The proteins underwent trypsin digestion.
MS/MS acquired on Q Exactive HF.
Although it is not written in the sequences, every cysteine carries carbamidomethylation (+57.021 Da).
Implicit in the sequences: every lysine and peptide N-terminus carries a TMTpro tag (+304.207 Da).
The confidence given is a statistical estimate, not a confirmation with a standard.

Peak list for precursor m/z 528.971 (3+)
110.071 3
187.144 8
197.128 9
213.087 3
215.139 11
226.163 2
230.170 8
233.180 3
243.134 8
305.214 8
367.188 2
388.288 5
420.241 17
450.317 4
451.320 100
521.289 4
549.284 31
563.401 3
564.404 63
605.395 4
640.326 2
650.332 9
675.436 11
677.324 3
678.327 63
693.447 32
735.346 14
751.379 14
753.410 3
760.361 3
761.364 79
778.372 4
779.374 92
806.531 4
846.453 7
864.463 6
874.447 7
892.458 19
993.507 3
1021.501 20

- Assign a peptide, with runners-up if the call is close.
  DEETLELK (firm)

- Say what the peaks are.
  y1 = 451.320; y1^2 = 226.163; y2 = 564.404; y3 = 693.447; y4 = 806.531; b1 = 420.241; b2 = 549.284; b3 = 678.327; b4 = 779.374; b5 = 892.458; b6 = 1021.501; y3-18 = 675.436; b4-18 = 761.364; b5-18 = 874.447; a2 = 521.289; a3 = 650.332; a4 = 751.379; a5 = 864.463; a6 = 993.507; internal-TL-28 = 187.144; internal-TL-18 = 197.128; internal-TL = 215.139; internal-LE = 243.134; intact tag = 305.214

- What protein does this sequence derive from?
  Kinesin-like protein (Kif3b, A0ABK0LAF7), residues 517 to 524.

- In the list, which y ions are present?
  y1, y2, y3 and y4.

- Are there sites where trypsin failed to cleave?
  Zero missed sites.